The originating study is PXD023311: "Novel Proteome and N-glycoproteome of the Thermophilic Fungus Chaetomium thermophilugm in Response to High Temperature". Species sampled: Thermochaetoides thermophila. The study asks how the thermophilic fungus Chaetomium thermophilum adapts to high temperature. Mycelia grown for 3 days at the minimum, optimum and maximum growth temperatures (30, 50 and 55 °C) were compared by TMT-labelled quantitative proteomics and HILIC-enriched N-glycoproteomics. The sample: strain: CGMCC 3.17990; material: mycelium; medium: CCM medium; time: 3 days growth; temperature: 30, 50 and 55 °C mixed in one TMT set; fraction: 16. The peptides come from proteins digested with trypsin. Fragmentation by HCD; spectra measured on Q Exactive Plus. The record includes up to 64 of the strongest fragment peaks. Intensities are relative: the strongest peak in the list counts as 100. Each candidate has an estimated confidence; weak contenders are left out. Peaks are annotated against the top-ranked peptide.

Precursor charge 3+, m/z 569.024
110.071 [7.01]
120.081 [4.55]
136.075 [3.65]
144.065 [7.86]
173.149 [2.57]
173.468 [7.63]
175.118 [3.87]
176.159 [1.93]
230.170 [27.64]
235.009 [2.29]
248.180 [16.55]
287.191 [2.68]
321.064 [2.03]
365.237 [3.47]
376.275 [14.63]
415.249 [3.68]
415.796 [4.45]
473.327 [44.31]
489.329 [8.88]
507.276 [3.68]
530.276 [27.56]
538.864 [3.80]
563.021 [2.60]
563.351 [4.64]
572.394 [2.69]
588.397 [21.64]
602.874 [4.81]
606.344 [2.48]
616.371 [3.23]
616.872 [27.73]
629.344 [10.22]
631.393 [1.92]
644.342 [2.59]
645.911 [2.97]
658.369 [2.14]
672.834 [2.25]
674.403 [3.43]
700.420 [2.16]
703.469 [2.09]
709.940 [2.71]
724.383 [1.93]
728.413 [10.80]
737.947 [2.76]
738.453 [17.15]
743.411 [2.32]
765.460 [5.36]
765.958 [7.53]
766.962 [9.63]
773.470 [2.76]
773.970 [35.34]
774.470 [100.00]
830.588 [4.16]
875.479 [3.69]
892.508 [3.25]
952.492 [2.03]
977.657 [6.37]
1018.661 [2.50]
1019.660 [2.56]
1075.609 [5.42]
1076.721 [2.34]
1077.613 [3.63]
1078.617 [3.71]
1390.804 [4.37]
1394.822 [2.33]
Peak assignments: y1+ +K[TMT6plex] 376.275 | y2+ +P 473.327 | y3+ +K[TMT6plex] 830.588 | y3++ 415.796 | y4+ +F 977.657 | y4++ 489.329 | y5+ +V 1076.721 | y5++ 538.864 | y6++ +V 588.397 | y7++ +D 645.911 | y8++ +Q 709.940 | b1+ +[TMT6plex]-G 287.191 | b2+ +Q 415.249 | b3+ +D 530.276 | b4+ +V 629.344 | b5+ +V 728.413 | b6+ +F 875.479 | b7++ +K[TMT6plex] 616.872 | a5+ 700.420 | parent-H2O+++ 563.021 | parent-NH3+++ 563.351 | int(VVFK[TMT6plex]) 703.469 | imm. F 120.081 | intact tag 230.170
Assignment: [TMT6plex]-GQDVVFK[TMT6plex]PK[TMT6plex] 0.99
Modifications: a TMT 6/10/11-plex tag on the N-terminus, a TMT 6/10/11-plex tag on K7 and a TMT 6/10/11-plex tag on K9 | Molecular formula: C71[13C]12H136N15[15N]3O19 | Bond coverage: 8 of 8 | Protein's organism: Chaetomium thermophilum | Precursor neutral mass: 1704.050 Da